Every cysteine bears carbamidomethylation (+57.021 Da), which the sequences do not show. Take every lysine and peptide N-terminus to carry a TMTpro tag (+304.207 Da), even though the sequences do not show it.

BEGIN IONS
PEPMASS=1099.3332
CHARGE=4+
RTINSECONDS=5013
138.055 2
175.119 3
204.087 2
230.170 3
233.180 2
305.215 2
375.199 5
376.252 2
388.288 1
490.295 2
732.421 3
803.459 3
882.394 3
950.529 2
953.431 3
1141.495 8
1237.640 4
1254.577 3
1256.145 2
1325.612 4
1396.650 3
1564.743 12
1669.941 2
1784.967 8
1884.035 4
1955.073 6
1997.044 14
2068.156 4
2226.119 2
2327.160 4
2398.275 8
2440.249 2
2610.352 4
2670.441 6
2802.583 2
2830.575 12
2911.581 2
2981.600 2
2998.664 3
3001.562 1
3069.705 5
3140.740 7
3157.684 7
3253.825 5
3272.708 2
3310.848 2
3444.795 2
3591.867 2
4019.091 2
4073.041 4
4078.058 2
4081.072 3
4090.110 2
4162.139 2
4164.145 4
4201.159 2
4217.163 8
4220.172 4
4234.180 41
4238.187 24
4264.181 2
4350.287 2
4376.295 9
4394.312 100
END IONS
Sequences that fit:
* ANLEAFTADKDVAITNDKPAAAIGMAGSFTDAER (confidence 99%)
Modifications: only the fixed ones
Theoretical neutral mass: 4393.3046 Da
Cleavages seen: 24 of 33
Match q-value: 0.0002
Protein match: Kinesin-1 heavy chain (Kif5b, Q2PQA9)
Organism: Rattus norvegicus
Residues the ladder does not order: L3-E4, T7-A8, N16-D17, P19-A20, G27-D31, A32-E33
What each peak is: 175.12 y1; 305.22 intact tag; 375.20 y3; 376.25 b1; 490.30 b2; 732.42 b4; 803.46 b5; 882.39 y8; 950.53 b6; 953.43 y9; 1141.50 y11; 1237.64 b9; 1254.58 y12; 1256.15 y22^2; 1325.61 y13; 1396.65 y14; 1564.74 y16; 1669.94 b10; 1784.97 b11; 1884.04 b12; 1955.07 b13; 1997.04 y17; 2068.16 b14; 2226.12 y19; 2327.16 y20; 2398.28 b17; 2440.25 y21; 2610.35 y23; 2802.58 a18; 2830.58 b18; 2998.66 b20; 3069.71 b21; 3140.74 b22; 3157.68 y25; 3253.83 b23; 3272.71 y26; 3310.85 b24; 3444.80 y28; 3591.87 y29; 4019.09 y33; 4220.17 b33; 4394.31 prec

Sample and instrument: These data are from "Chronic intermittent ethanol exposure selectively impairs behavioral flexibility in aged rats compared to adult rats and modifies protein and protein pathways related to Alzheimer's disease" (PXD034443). The sample material stems from Rattus norvegicus. Sample details: material: hippocampus; time: aged (70 weeks old at start); tmt mix: ethanol gavage and water gavage rats; fraction: 4. Enzyme: trypsin. The spectra were recorded on Q Exactive HF.